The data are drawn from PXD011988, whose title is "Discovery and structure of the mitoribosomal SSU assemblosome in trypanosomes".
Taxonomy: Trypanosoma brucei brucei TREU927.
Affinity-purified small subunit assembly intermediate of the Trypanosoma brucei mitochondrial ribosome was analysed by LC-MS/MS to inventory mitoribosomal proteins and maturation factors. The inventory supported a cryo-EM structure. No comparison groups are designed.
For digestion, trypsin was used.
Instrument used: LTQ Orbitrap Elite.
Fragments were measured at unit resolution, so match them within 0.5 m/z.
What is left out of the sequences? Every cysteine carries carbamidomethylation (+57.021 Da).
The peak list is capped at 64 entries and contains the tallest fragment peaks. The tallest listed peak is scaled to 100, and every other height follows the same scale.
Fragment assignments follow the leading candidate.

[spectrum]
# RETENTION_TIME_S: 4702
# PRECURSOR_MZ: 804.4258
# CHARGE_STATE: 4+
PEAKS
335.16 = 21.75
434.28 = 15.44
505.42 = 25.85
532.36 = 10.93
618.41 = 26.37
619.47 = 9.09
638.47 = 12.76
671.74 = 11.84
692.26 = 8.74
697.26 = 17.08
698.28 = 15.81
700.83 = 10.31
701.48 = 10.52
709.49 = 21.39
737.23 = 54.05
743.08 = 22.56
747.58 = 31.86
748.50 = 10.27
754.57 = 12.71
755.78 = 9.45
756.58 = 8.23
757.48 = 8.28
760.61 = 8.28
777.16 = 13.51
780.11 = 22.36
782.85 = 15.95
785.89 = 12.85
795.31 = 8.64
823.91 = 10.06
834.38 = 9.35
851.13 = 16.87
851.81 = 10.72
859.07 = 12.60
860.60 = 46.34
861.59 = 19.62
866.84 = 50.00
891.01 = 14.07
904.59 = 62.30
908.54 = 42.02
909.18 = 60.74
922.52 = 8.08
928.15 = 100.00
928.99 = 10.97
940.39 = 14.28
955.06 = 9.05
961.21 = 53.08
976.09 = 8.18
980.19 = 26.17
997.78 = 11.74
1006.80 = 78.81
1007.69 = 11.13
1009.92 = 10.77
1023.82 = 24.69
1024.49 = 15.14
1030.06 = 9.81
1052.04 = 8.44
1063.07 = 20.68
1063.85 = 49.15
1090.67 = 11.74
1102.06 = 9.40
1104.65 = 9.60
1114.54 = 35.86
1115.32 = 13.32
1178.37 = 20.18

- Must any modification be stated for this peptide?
  None to report.

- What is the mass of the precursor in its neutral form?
  3213.674 Da [(m/z − 1.00728) × 4].

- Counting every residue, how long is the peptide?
  Residues: 29.

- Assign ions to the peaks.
  434.28  y_4
505.42  y_5 +A
618.41  y_6 +L
747.58  y_7 +E
860.60  y_8 +L
1090.67  y_10 +TE
851.13  b_15++
908.54  b_16++ +D
1006.80  b_18++ +PV
1063.07  b_19++ +L
1178.37  b_21++ +TE
866.84  b_23+++ +LE
904.59  b_24+++ +L
928.15  b_25+++ +A
961.21  b_26+++ +V
997.78  b_18-H2O++
619.47  y_6 M+1
748.50  y_7 M+1
861.59  y_8 M+1

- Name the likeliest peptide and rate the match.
  RPVQSGDITTVRENFDPVLTELELAVGMK (near certain, 99%)

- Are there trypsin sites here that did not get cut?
  Yes: after R12 (1 in all).

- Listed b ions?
  b15, b16, b18, b19, b21, b23, b24, b25 and b26.

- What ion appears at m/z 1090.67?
  Ion: y_10. m/z: 1090.67. Corresponds to the last 10 residues (TELELAVGMK), charge 1+.

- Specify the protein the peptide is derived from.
  Uncharacterized protein (Tb07.27E10.570, Q57ZG1), residues 1869 to 1897.